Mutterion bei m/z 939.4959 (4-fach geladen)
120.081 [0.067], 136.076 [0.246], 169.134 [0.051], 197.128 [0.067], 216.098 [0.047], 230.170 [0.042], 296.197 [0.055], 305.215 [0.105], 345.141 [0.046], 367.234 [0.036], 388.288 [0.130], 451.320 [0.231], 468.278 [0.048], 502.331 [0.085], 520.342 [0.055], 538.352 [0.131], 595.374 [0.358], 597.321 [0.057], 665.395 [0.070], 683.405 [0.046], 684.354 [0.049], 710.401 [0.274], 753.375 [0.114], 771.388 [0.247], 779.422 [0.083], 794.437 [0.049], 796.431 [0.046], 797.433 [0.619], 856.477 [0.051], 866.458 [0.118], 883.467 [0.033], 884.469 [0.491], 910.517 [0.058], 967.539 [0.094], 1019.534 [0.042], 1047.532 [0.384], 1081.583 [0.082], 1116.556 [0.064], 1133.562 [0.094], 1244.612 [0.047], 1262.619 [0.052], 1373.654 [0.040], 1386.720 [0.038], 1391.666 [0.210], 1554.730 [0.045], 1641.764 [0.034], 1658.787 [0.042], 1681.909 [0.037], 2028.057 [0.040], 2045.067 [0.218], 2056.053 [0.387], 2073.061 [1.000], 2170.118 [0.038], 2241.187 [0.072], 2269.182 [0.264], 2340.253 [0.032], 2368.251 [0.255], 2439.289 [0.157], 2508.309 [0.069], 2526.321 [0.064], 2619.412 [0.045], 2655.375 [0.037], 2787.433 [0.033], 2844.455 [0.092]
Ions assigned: y1 +K[TMTpro] 451.320 | y2 +S 538.352 | y3 +G 595.374 | y4 +D 710.401 | y5 +S 797.433 | y6 +L 910.517 | y7 +G 967.539 | y8 +N 1081.583 | y11 +ASF 1386.720 | y14 +PVV 1681.909 | b1 +[TMTpro]-Y 468.278 | b2 +E 597.321 | b3 +S 684.354 | b4 +S 771.388 | b5 +L 884.469 | b6 +Y 1047.532 | b8 +SQ 1262.619 | b9 +E 1391.666 | b10 +Y 1554.730 | b11 +S 1641.764 | y2-H2O 520.342 | y5-H2O 779.422 | b4-H2O 753.375 | b5-H2O 866.458 | b7-H2O 1116.556 | b8-H2O 1244.612 | b9-H2O 1373.654 | b12-H2O 2056.053 | a5 856.477 | a6 1019.534 | internal-PV-CO 169.134 | internal-PV 197.128 | internal-SQ 216.098 | internal-PVV 296.197 | internal-SQE 345.141 | internal-PVVA 367.234 | internal-YSK[TMTpro]-H2O 665.395 | internal-YSK[TMTpro] 683.405 | immonium F 120.081 | immonium Y 136.076 | intact tag 305.215
Proposed sequence: [TMTpro]-YESSLYSQEYSK[TMTpro]PVVASFNGLSDGSK[TMTpro] - near certain
PTMs: a TMTpro tag on the N-terminus, a TMTpro tag on K12 and a TMTpro tag on K26
Formula: C150[13C]21H263N33[15N]6O54
Theoretical neutral mass: 3753.9559 Da
Precursor mass error: -0.4 ppm
Share of listed intensity explained: 65%
Bonds covered: 20 of 25
Species: Rattus norvegicus
Observed mass: 3753.954 Da

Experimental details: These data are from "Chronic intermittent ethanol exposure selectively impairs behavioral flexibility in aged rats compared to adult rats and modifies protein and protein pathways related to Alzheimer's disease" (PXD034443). Species sampled: Rattus norvegicus. Proteins were proteolysed with trypsin. MS instrument: Q Exactive HF.